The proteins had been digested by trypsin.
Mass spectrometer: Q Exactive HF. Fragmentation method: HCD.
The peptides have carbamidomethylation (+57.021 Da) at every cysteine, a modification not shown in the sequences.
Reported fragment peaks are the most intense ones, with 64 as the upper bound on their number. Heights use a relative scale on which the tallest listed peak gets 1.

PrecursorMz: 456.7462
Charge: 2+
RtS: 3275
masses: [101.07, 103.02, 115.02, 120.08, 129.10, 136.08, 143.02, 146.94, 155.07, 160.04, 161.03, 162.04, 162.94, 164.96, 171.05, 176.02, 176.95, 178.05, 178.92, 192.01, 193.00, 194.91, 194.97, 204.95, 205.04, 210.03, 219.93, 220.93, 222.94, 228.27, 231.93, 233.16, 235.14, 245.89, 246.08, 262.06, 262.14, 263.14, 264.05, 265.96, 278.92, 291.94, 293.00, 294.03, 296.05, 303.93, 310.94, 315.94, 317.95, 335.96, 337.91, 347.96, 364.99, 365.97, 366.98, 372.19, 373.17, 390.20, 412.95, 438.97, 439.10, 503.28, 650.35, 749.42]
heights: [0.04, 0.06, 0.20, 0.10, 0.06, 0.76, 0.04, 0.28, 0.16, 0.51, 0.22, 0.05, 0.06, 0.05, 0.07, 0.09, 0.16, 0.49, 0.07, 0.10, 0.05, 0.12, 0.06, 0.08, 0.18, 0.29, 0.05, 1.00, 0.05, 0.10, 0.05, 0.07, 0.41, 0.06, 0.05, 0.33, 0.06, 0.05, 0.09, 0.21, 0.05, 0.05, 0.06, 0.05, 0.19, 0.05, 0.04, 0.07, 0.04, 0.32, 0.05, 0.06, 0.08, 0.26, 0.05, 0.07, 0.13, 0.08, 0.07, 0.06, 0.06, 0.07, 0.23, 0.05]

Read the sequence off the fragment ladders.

The precursor at m/z 456.7462, charge 2+, has a neutral mass of 911.478 Da.

y series | from C-terminus | start H2O + H+ (19.018):
y2 262.14: +243.12 = a gap, perhaps D + K, or R + S
y3 390.20: +128.06 = Q
y4 503.28: +113.08 = L/I
y5 650.35: +147.07 = F
y6 749.42: +99.07 = V
Last y ion to whole peptide (MH+): 163.07 = Y

The steps fix YVFLQ{243.12}, where a mass stands for residues that they leave open. L is written for L/I.

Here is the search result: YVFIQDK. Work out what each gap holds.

DK weighs 243.122, for the gap of 243.12.
Total: 911.475 Da calculated, 911.478 Da from the precursor.

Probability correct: 99%
Labelled peaks: y2 262.14; y3 390.20; y4 503.28; y5 650.35; y6 749.42; b2 263.14; y1-H2O 129.10; y3-H2O 372.19; y3-NH3 373.17; a2 235.14; imm. Q 101.07; imm. F 120.08; imm. Y 136.08